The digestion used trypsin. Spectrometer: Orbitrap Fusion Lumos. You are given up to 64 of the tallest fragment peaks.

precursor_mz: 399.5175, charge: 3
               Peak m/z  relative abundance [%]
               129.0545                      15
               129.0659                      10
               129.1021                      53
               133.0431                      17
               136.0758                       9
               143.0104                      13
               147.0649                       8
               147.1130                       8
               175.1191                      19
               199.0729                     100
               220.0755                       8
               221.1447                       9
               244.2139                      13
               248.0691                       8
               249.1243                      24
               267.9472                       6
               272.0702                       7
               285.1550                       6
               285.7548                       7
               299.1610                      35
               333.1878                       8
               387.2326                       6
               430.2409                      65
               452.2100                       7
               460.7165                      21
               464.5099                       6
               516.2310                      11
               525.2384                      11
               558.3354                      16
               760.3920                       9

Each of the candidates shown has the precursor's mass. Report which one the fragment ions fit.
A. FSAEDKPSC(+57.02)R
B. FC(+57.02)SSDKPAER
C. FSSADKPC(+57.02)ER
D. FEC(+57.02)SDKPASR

D, peptide FEC(+57.02)SDKPASR. Matched ions (b and y): 2 for A, 2 for B, 2 for C and 7 for D.

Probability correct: 99%
What each peak is:
133.0431  immonium C(cam)
175.1191  y1
249.1243  a2
333.1878  y3
430.2409  y4
460.7165  y8++
516.2310  y9-H2O++
525.2384  y9++
558.3354  y5
760.3920  y7